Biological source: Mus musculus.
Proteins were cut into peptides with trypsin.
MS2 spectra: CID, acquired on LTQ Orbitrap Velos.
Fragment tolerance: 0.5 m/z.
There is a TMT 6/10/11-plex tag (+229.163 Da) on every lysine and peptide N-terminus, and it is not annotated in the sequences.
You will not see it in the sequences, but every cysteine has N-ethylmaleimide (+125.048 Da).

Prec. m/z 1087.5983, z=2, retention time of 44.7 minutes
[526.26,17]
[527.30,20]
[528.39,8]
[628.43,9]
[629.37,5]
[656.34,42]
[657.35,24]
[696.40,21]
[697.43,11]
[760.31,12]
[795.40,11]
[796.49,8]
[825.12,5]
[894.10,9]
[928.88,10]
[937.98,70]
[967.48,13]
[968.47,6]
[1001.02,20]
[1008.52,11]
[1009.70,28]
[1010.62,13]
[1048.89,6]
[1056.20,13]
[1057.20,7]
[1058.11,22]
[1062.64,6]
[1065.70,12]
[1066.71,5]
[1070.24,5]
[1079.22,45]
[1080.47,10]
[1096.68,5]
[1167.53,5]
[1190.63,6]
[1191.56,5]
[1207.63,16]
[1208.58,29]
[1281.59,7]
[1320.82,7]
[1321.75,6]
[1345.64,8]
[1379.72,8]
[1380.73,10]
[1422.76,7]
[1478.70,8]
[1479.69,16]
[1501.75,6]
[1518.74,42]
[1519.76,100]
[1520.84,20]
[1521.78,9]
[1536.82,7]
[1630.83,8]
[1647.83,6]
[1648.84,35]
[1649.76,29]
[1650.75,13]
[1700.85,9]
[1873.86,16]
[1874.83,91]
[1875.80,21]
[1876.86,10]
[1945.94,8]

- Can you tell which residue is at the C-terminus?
  Arginine, symbol R.

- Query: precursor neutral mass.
  Result 2173.182 Da; calc: (m/z − 1.00728) × 2.

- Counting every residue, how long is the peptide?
  It contains 18 residues.

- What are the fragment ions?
  y4 526.26
b3 527.30
b3 isotope 528.39
b4 656.34
y6 696.40
y6 isotope 697.43
y7 795.40
y17^2+ 937.98
b7 967.48
b7 isotope 968.47
y9 1008.52
y10-NH3 1062.64
y11-NH3 1190.63
y11-NH3 isotope 1191.56
y11 1207.63
y12 1320.82
y12 isotope 1321.75
b11 1379.72
b12 1478.70
y14-NH3 1501.75
y14 1518.74
b14-H2O or y15-NH3 1630.83
y15 1647.83
b14 1648.84
b14 isotope 1649.76
y17 1873.86

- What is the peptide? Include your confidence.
  APEEPTIQANVVGIHVDR
Conf.: 0.99
Next best: none close

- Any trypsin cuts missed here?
  None.